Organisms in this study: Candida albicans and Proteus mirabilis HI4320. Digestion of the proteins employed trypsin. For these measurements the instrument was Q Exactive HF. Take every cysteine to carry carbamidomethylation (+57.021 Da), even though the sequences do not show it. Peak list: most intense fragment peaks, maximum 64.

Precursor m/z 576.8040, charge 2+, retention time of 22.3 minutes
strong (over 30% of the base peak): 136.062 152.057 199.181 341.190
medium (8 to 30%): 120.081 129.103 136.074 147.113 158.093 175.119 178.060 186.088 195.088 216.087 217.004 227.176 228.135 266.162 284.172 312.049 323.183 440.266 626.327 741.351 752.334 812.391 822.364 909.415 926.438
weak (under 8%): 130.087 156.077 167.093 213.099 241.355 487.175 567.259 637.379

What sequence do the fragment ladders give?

A precursor at m/z 576.8040 with charge 2+ means a neutral mass of 1151.593 Da.

The y series goes from the C-terminus, and its starting value is water plus a proton (19.018):
y1 147.113: +128.095 = K
y2 284.172: +137.059 = H
y3 341.190: +57.018 = G
y4 440.266: +99.076 = V
y ion 626.327: +186.061 = a gap that fits W, or A + D, or E + G (order open)
y ion 741.351: +115.024 = D
y ion 812.391: +71.040 = A
y ion 926.438: +114.047 = N
Intact peptide (MH+) less the final y ion: 226.16 = perhaps L/I + L/I

Combined: <226.16>NAD<186.061>VGHK. These steps give only the mass of each gap.

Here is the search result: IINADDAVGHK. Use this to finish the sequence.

226.16: II, 226.168 by calculation
186.061: DA, 186.064 by calculation
The whole peptide comes to 1151.593 Da, against 1151.593 measured.

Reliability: near certain, 99%
Peak labels: 129.103 [y1-H2O], 130.087 [y1-NH3], 147.113 [y1], 158.093 [NA-CO internal], 167.093 [GH-CO internal], 186.088 [NA internal], 195.088 [GH internal], 199.181 [a2], 227.176 [b2], 228.135 [IN internal], 266.162 [y2-H2O], 284.172 [y2], 323.183 [y3-H2O], 341.190 [y3], 440.266 [y4], 626.327 [y6], 741.351 [y7], 812.391 [y8], 909.415 [y9-NH3], 926.438 [y9]